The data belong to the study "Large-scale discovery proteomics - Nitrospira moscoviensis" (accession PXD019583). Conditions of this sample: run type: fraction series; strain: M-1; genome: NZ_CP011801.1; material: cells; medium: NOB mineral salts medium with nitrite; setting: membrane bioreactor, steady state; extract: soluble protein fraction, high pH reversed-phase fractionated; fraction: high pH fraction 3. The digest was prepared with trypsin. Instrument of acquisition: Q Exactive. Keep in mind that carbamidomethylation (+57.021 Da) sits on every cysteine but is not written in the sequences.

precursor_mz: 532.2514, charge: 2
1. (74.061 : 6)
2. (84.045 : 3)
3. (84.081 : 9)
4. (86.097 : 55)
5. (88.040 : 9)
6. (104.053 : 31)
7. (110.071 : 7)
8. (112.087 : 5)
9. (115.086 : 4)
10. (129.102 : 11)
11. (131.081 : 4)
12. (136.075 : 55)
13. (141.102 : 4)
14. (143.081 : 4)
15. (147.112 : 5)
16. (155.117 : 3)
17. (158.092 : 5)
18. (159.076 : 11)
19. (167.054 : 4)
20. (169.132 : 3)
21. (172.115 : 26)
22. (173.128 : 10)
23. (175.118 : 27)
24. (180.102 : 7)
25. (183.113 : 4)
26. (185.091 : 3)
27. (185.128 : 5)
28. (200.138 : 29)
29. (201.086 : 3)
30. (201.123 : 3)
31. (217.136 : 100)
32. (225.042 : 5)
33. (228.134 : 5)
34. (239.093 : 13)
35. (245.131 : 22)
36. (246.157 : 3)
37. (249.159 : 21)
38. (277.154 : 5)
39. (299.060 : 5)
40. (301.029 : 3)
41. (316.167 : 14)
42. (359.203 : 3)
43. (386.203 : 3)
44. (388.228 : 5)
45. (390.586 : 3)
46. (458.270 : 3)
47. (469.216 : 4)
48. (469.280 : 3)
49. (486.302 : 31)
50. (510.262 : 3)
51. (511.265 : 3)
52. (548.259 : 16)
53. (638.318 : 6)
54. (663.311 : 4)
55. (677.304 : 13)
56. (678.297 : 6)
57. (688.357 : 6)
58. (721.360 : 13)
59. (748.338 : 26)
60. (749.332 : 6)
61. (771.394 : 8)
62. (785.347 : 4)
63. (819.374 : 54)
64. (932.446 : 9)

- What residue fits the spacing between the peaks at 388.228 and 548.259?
  The gap is 160.031, which matches cysteine (C) with carbamidomethylation, residue mass 160.031.

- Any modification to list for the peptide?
  No reportable modification.

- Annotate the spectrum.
  84.045,immonium E-H2O
86.097,immonium L/I
104.053,immonium M
112.087,immonium R-NH3
115.086,internal AA-CO
143.081,internal AA
158.092,y1-NH3
175.118,y1
185.128,internal LA
201.086,internal AE
217.136,a2
245.131,b2
316.167,b3
388.228,y4
548.259,y5
677.304,y6
748.338,y7
819.374,y8

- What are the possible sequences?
  MLAAECGGVR
Reliability: firm
Not ruled out: none in contention